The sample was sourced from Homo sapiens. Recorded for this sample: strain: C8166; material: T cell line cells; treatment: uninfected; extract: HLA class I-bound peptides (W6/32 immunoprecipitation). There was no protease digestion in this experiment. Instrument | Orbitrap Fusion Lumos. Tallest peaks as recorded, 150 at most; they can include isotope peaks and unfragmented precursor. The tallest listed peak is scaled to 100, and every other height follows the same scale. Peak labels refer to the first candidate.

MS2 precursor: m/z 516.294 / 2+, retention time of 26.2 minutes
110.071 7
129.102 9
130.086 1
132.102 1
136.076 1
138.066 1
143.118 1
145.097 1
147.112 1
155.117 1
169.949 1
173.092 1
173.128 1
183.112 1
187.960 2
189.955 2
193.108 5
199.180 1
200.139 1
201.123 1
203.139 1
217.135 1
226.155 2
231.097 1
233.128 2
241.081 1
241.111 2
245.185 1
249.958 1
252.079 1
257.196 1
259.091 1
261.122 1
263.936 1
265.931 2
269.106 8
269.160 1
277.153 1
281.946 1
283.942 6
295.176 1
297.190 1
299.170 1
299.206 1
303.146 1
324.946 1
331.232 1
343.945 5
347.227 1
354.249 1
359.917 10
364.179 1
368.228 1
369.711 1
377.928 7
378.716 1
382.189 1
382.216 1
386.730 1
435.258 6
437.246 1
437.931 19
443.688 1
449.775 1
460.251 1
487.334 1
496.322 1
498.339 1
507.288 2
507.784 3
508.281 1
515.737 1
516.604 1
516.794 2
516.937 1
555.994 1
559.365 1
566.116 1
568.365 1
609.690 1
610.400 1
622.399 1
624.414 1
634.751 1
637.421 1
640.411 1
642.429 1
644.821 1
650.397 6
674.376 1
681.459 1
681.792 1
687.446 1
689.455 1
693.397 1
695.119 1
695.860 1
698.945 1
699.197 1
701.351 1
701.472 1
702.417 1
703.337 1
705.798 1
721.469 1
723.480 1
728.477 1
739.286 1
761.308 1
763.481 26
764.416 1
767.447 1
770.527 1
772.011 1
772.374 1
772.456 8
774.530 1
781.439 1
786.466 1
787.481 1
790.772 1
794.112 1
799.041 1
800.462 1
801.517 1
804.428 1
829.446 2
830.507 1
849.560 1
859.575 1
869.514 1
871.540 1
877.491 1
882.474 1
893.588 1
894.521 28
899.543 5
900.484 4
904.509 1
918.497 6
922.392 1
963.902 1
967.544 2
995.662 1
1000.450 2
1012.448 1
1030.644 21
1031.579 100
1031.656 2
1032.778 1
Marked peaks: 1031.579 -> p+, 894.521 -> y7+, 763.481 -> y6+, 269.106 -> b2+, 110.071 -> immonium H, 650.397 -> y5+, 900.484 -> b7+, 507.784 -> p-NH3++, 241.111 -> a2+, 829.446 -> b6+, 507.288 -> p-H2O++, 382.189 -> b3+, 882.474 -> b7-H2O+, 136.076 -> immonium Y, 364.179 -> b3-H2O+, 508.281 -> p-NH3++ iso1, 877.491 -> y7-NH3+, 487.334 -> y4+, 331.232 -> y3+, 132.102 -> y1+, 701.351 -> b5+, 203.139 -> y2+
Peptide call: HMIYRKAL
Certainty: 0.99
PTMs: none | Molecular formula: C47H78N14O10S | Theoretical neutral mass: 1030.5746 Da | Intensity explained: 53% | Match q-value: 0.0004 | Taxon: Homo sapiens